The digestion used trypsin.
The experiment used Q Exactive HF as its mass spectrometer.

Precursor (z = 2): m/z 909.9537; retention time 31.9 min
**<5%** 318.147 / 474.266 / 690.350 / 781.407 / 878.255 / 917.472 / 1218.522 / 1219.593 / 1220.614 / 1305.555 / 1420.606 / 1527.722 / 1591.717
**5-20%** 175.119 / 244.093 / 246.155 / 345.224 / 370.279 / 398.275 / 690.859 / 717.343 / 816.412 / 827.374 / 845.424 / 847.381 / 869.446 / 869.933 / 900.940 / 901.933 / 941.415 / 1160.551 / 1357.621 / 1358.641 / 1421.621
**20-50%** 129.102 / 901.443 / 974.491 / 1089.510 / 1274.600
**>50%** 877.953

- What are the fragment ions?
  y1 175.12
int. NE 244.09
y2 246.16
int. GIM(ox) 318.15
y3 345.22
a4 370.28
b4 398.28
y4 474.27
y6 717.34
y7 816.41
b8 845.42
precursor-64^2 877.95
precursor-18^2 900.94
precursor-17^2 901.44
y8 917.47
y9 974.49
y10 1089.51
y11 1160.55
y12 1274.60
y13 1421.62
y15 1591.72

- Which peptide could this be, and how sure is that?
  KVGIM(ox)NADGTVNEEVAR (0.99)

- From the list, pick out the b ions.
  b4 and b8.

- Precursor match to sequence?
  The m/z should be 909.9544 in theory, so the error is -0.7 ppm.

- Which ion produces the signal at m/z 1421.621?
  The ion observed at m/z 1421.621 is y13. It represents the last 13 residues (MNADGTVNEEVAR), charge 1+.

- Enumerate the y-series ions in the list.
  y1, y2, y3, y4, y6, y7, y8, y9, y10, y11, y12, y13 and y15.